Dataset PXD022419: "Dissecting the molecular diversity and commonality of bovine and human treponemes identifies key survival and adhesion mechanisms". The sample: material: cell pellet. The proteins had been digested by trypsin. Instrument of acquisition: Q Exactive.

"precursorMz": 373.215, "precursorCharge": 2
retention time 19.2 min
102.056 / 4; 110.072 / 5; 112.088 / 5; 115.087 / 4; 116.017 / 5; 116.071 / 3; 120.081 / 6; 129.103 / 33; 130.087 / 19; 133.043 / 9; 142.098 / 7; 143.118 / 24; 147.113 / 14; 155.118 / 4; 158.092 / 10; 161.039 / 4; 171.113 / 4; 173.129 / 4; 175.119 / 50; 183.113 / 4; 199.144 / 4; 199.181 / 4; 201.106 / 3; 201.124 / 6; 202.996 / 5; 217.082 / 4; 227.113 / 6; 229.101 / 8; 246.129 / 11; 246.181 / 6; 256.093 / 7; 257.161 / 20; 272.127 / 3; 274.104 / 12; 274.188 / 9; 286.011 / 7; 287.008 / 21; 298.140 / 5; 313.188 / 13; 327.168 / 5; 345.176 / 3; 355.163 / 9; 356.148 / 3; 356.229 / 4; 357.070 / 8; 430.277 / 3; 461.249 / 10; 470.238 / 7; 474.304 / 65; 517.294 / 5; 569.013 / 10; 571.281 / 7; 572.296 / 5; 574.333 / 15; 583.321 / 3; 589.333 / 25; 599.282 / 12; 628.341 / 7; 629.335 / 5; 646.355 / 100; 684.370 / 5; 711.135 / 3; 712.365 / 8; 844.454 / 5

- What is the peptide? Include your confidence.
    VGDTVVR - 98%

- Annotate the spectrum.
  112.088 (immonium R-17), 129.103 (a2), 158.092 (y1-17), 173.129 (internal-TV-28), 175.119 (y1), 183.113 (internal-TV-18), 199.144 (internal-VV), 201.124 (internal-TV), 217.082 (internal-DT), 256.093 (internal-GDT-18), 257.161 (y2-17), 272.127 (b3), 274.104 (internal-GDT), 274.188 (y2), 355.163 (b4-18), 356.229 (y3-17), 474.304 (y4), 589.333 (y5), 628.341 (y6-18), 646.355 (y6)

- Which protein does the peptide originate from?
  Ion-translocating oxidoreductase complex subunit C (rnfC, A0AA87NSQ2, Treponema medium), residues 51 to 57.

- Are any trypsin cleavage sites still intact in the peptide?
  None were missed.

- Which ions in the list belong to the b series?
  b3.

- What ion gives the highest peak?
  mz=646.355; ion=y6; description=the last 6 residues (GDTVVR), charge 1+